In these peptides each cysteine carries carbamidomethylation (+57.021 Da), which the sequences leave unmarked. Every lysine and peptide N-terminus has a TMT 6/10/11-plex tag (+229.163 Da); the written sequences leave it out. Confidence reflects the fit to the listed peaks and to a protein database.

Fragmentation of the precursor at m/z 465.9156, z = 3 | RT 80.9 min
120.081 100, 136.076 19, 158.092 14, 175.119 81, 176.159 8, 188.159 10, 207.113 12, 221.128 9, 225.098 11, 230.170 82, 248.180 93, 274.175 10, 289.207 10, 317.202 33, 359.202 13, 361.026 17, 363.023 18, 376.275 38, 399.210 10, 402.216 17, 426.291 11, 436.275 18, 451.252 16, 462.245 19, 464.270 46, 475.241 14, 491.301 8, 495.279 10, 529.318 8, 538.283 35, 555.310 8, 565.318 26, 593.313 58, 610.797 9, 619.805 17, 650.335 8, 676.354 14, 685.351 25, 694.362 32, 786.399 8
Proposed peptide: SFETFSHRR 0.99
Chemical formula: C59[13C]4H95N18[15N]O17
Monoisotopic mass: 1394.7258 Da
Precursor error: -0.6 ppm
Share of listed intensity explained: 64%
Backbone bonds with an ion: 6 of 8
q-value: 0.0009
Protein: Aldehyde dehydrogenase, dimeric NADP-preferring (ALDH3A1, P30838)
Taxon: Homo sapiens
Neutral mass: 1394.725 Da
Order not shown by the fragments: S6-R8
Identified fragments: 120.081 (Imm-F), 158.092 (y1-17), 175.119 (y1), 225.098 (int SH), 230.170 (tag ion), 289.207 (a1), 317.202 (b1), 402.216 (y6^2), 436.275 (a2), 451.252 (y3-17), 464.270 (b2), 538.283 (y4-17), 555.310 (y4), 565.318 (a3), 593.313 (b3), 676.354 (b4-18), 685.351 (y5-17), 694.362 (b4), 786.399 (y6-17)

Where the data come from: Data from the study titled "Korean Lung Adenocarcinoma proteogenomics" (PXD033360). This one is from Homo sapiens. Peptides were produced with trypsin as the protease. The fragmentation method was HCD, and the measurements were made on Q Exactive.